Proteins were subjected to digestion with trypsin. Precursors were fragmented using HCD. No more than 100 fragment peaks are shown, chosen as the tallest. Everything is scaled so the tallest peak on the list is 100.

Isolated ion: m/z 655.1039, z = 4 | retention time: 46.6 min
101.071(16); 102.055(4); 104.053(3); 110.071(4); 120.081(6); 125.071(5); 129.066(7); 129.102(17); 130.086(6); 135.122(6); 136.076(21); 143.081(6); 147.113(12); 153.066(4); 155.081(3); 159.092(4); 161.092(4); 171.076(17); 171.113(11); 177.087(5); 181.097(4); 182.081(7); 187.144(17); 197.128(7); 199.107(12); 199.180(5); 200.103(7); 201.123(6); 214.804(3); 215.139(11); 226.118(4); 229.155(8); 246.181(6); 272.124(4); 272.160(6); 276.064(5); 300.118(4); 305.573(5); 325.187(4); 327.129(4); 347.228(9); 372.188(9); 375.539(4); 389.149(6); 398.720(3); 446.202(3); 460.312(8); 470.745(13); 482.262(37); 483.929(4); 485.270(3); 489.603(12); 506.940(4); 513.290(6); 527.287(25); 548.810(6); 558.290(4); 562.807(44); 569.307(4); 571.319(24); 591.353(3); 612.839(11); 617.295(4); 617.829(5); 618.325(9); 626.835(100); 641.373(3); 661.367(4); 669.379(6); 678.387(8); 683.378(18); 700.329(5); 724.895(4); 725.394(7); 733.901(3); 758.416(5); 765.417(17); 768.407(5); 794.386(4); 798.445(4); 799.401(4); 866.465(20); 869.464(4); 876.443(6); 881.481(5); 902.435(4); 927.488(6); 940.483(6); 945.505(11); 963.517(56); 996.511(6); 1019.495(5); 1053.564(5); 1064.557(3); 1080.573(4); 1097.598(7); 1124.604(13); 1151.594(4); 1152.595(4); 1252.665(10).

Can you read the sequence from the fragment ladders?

A precursor at m/z 655.1039 with charge 4+ means a neutral mass of 2616.386 Da.

Stepping through the y ions from the C-terminus, beginning from water plus a proton (19.018):
y1 147.113: +128.095 = K
y2 246.181: +99.068 = V
y3 347.228: +101.047 = T
y4 460.312: +113.084 = L/I
y5 591.353: +131.041 = M
y6 678.387: +87.034 = S
y7 765.417: +87.030 = S
y8 866.465: +101.048 = T
y9 963.517: +97.052 = P
y10 1064.557: +101.040 = T
y11 1151.594: +87.037 = S
Gap from the last y ion to MH+: 1465.80 = an unread stretch

b ladder, read from the N-terminal end, beginning with a proton (1.007):
b? 129.066: +128.059 = a gap (could be Q, or A + G, in either order)
b? 372.188: +243.122 = a gap (could be D + K, or R + S, in either order)
b? 485.270: +113.082 = L/I
b? 641.373: +156.103 = R
b? 940.483: +299.110 = an unread stretch
b? 1053.564: +113.081 = L/I
b? 1124.604: +71.040 = A
b? 1252.665: +128.061 = Q

From b 1252.665, y 1151.594 and the neutral mass: 214.14 = a gap (could be L/I + T, in either order)

From these steps alone: (128.059 Da)(243.122 Da)LR(299.110 Da)LAQ(214.14 Da)STPTSSMLTVK. Mass does not tell L from I, so L stands for either.

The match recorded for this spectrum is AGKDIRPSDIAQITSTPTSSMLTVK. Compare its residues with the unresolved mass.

128.059: AG, 128.059 by calculation
243.122: KD, 243.122 by calculation
299.110: PSD, 299.112 by calculation
214.14: IT, 214.132 by calculation
Total: 2616.379 Da calculated, 2616.386 Da from the precursor.

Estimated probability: 99%
Fragment assignments: 101.071 a2, 104.053 immonium M, 120.081 b3-H2O^2, 129.066 b2, 129.102 y1-H2O, 130.086 y1-NH3, 147.113 y1, 171.113 internal-TP-CO, 181.097 internal-TP-H2O, 187.144 internal-IT-CO, 197.128 internal-IT-H2O, 199.107 internal-TP, 200.103 internal-AQ, 201.123 internal-TV, 215.139 internal-IT, 229.155 y2-NH3, 246.181 y2, 300.118 internal-PSD, 347.228 y3, 372.188 b4, 375.539 b11^3, 460.312 y4, 470.745 b9^2, 482.262 y9^2, 485.270 b5, 489.603 b14^3, 527.287 b10^2, 562.807 b11^2, 591.353 y5, 617.295 internal-PTSSML, 617.829 b12-H2O^2, 618.325 b18^3, 626.835 b12^2, 641.373 b6, 678.387 y6, 683.378 b13^2, 724.895 b14-H2O^2, 725.394 b14-NH3^2, 733.901 b14^2, 765.417 y7, 768.407 b15-H2O^2, 866.465 y8, 940.483 b9, 945.505 y9-H2O, 963.517 y9, 1053.564 b10, 1064.557 y10, 1124.604 b11, 1151.594 y11, 1152.595 y11 M+1, 1252.665 b12